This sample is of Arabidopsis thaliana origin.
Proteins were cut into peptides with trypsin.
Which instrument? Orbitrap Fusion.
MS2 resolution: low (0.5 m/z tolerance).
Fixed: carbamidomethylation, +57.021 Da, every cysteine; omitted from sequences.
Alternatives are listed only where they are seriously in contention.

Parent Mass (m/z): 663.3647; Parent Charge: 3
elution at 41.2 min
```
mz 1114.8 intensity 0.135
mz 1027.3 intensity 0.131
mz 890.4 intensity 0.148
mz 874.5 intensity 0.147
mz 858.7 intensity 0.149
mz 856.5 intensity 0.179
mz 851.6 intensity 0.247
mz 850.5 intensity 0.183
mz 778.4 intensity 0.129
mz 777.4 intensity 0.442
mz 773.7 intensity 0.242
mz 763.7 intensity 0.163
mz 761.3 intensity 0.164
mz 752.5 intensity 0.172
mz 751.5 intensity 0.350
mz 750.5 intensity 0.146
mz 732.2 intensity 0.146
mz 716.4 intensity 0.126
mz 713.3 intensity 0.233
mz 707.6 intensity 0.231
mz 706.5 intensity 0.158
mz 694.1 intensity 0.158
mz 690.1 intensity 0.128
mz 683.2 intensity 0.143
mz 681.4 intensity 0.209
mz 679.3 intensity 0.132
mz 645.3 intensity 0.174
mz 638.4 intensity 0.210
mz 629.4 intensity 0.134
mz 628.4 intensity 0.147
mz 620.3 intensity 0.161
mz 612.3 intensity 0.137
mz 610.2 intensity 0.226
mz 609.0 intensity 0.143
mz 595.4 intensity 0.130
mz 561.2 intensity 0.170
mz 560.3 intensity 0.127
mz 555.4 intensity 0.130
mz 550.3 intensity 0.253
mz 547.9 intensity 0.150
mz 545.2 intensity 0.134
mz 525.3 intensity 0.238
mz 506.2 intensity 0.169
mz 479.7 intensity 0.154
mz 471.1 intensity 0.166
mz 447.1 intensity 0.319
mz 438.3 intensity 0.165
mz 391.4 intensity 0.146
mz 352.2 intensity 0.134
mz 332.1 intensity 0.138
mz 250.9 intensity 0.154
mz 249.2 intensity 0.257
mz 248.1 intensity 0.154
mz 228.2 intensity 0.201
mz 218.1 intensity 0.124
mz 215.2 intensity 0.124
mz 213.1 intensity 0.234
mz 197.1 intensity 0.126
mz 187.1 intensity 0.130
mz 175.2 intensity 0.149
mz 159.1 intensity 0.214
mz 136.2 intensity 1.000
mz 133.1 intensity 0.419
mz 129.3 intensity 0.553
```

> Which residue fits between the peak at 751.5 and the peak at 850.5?
Gap: 99.0 | Match: valine (V) | Residue mass: 99.1

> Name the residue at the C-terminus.
Lysine, symbol K.

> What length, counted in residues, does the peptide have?
Peptide length = 18 residues.

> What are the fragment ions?
218.1 -> y(2), 438.3 -> y(4), 525.3 -> y(5), 638.4 -> y(6), 751.5 -> y(7), 850.5 -> y(8), 1114.8 -> y(10), 690.1 -> y(12)²⁺, 874.5 -> b(8), 129.3 -> y(1)-H2O, 856.5 -> b(8)-H2O, 136.2 -> Y immonium, 752.5 -> y(7) 13C

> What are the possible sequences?
GLKPDVYTYTVIISGYAK
Certainty: high, 99%

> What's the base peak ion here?
m/z 136.2 is due to Y immonium, that is, the immonium ion of tyrosine.

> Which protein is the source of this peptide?
Small ribosomal subunit protein mS80 (rPPR6) (At3g02650, P0C896), residues 437 to 454; number of other genes with the same peptide: 3.

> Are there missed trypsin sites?
Zero missed sites.

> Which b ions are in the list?
b8.